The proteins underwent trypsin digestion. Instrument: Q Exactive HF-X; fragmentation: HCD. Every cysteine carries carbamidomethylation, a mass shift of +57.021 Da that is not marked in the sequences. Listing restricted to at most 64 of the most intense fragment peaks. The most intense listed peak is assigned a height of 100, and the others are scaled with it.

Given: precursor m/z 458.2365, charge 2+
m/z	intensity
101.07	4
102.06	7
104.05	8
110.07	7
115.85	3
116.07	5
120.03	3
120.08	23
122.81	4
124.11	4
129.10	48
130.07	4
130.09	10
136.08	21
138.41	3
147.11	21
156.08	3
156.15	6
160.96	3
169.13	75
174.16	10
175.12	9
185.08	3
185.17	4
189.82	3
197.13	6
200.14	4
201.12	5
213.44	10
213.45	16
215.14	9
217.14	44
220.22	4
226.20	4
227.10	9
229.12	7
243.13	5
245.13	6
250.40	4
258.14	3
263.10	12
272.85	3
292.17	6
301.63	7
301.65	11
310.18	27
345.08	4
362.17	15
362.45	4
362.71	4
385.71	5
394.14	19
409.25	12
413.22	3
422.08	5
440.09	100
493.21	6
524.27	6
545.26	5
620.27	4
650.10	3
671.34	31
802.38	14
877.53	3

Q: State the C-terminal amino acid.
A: Residue: lysine (K).

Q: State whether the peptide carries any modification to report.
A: The answer is no.

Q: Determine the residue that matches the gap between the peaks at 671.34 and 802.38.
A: A gap of 131.04 fits methionine (M), residue mass 131.04.

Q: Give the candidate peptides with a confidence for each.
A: LMFDVYK, probability 0.99

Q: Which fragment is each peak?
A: 104.05 is imm. M, 120.08 is imm. F, 129.10 is y(1)-H2O, 130.09 is y(1)-NH3, 136.08 is imm. Y, 147.11 is y(1), 217.14 is a(2), 245.13 is b(2), 292.17 is y(2)-H2O, 310.18 is y(2), 362.17 is internal-FDV, 394.14 is internal-MFD, 409.25 is y(3), 493.21 is internal-MFDV, 524.27 is y(4), 671.34 is y(5), 802.38 is y(6)

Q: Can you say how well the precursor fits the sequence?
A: Theoretical m/z = 458.2359, thus error = +1.4 ppm.